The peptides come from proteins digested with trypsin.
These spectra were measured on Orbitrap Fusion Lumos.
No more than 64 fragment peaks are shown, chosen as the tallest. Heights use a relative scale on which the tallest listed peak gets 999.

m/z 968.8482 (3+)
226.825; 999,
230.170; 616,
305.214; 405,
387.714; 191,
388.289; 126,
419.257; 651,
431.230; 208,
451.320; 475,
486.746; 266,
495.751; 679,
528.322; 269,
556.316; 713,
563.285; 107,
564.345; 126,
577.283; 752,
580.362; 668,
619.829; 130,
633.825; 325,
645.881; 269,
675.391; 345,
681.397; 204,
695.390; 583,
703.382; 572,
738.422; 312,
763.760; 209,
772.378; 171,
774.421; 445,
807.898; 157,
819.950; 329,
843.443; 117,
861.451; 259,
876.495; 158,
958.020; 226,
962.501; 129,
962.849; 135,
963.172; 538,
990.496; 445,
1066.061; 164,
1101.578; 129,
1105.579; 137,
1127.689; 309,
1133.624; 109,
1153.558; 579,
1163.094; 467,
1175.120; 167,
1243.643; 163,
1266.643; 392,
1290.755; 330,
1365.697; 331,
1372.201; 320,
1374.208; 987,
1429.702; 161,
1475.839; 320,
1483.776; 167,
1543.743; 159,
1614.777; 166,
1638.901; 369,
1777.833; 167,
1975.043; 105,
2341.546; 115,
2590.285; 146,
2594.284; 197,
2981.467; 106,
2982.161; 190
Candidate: [+304.2071]-NHFASEYIYNAYK[+304.2071]DEK[+304.2071], confident, 99%
Calculated monoisotopic mass: 2903.5275 Da; Precursor mass error: -1.6 ppm; Explained intensity: 76%; Cleavages seen: 15 of 15; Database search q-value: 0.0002; Observed mass: 2903.523 Da; Order not shown by the fragments: none
Marked peaks:
305.214  whole tag
387.714  b4++
419.257  b1+
431.230  b5++
451.320  y1+
486.746  b6-H2O++
495.751  b6++
528.322  a2+
556.316  b2+
564.345  y4++
577.283  b7++
580.362  y2+
633.825  b8++
645.881  y5++
675.391  a3+
681.397  y6++
695.390  y3+
703.382  b3+
738.422  y7++
772.378  b10++
774.421  b4+
807.898  b11++
819.950  y8++
843.443  b5-H2O+
861.451  b5+
876.495  y9++
958.020  y10++
962.501  a6+
962.849  parent-H2O+++
963.172  parent-NH3+++
990.496  b6+
1066.061  y12++
1101.578  y13++
1105.579  b13++
1127.689  y4+
1153.558  b7+
1163.094  b14++
1175.120  y14++
1243.643  y15++
1266.643  b8+
1290.755  y5+
1429.702  b9+
1475.839  y7+
1543.743  b10+
1614.777  b11+
1638.901  y8+
1777.833  b12+